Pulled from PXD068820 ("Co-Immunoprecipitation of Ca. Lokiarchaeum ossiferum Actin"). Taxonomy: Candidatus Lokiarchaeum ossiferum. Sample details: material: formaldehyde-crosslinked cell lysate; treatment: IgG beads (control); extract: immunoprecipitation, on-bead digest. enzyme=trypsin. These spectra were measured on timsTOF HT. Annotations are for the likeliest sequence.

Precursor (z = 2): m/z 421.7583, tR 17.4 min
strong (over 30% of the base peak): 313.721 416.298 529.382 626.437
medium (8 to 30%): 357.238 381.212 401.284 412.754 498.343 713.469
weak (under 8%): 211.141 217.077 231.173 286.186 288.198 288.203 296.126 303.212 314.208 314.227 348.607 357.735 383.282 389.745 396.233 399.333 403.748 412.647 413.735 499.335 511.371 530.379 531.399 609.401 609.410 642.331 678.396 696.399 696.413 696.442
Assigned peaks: y2-NH3 286.19 | b3-H2O 296.13 | y2 303.21 | y5 2+ 313.72 | y6 2+ 357.24 | prec-H2O 2+ 412.75 | y3 416.30 | y4-H2O 511.37 | y4 529.38 | y5-NH3 609.41 | y5 626.44 | b6-H2O 678.40 | b6 696.40 | y6-NH3 696.44 | y6 713.47
Possible identities:
1. ESPILRK - almost certain, 99%
PTMs: none
Calculated mass: 841.5022 Da
Intensity explained: 73%
Backbone bonds with an ion: 6 of 6
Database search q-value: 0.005
Protein match: L-erythro-3,5-diaminohexanoate dehydrogenase N-terminal domain-containing protein (NEF87_002591, A0ABY6HUP6)
Protein's organism: Candidatus Lokiarchaeum
Neutral mass: 841.502 Da